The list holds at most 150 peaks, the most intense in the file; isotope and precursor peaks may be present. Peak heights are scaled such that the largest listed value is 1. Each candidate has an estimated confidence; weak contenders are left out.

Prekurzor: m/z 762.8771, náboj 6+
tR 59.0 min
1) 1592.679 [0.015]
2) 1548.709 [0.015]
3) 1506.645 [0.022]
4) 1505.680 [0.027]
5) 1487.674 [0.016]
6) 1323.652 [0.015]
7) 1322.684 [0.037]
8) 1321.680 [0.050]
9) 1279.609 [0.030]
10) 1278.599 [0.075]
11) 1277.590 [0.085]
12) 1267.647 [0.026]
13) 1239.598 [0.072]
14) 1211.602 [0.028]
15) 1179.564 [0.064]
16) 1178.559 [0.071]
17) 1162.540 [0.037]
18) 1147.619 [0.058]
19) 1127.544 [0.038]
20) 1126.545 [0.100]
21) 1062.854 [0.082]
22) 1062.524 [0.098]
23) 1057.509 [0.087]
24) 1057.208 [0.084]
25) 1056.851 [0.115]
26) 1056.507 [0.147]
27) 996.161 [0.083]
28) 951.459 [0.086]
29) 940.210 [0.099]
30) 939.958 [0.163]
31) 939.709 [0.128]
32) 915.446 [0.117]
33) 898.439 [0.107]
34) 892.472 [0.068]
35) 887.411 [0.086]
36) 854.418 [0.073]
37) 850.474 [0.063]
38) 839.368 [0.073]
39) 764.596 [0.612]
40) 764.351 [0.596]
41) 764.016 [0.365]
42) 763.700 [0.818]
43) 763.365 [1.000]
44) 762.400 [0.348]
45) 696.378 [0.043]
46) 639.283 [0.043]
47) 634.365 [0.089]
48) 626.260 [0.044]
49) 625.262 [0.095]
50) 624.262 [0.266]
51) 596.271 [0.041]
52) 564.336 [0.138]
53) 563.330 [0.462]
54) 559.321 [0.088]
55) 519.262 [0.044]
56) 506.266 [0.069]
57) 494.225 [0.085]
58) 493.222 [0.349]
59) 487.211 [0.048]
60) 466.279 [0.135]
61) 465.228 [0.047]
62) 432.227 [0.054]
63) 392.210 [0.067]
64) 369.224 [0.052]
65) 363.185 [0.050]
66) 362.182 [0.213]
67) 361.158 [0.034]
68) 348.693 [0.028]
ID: [Gln->pyro-Glu]-QHIMMPPPPLQHVPHEHYNQPHEDIRAPPAELSMAPPPPR [0.90]
Elemental formula: C205H307N59O55S3
Error: -0.3 ppm
Bond coverage: 10 of 39
Protein's organism: Mus musculus
Neutral mass: 4571.219 Da
Residues whose order the peaks leave open: Q1-I3, P7-P14, H15-D24, I25-M34, P38-R40
Peak assignments: 369.224: y(3), 466.279: y(4), 563.330: y(5), 634.365: y(6), 850.474: y(16)^2, 996.161: y(26)^3, 362.182: b(3), 493.222: b(4), 624.262: b(5), 361.158: b(6)^2, 465.228: a(4), 596.271: a(5), 363.185: b(3)+i, 494.225: b(4)+i, 564.336: y(5)+i, 625.262: b(5)+i, 626.260: b(5)+2i
Apparently also in the isolation window: TGPMGHTYGFIDLDSHAEALR (3+, m/z 763.36): 559.321: y(5), 696.378: y(6), 898.439: y(8), 1126.545: y(10), 1162.540: b(11), 1505.680: b(14)

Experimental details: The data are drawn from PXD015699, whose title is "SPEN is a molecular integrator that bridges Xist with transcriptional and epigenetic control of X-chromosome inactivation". Sample source (organism): Mus musculus. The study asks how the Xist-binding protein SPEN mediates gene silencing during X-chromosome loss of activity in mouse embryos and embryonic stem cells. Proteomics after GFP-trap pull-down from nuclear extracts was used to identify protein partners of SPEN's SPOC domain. The sample: material: nuclear extract; extract: GFP-trap immunoprecipitate. The proteins underwent trypsin digestion. Fragmentation was carried out by HCD, with Q Exactive HF-X as the instrument.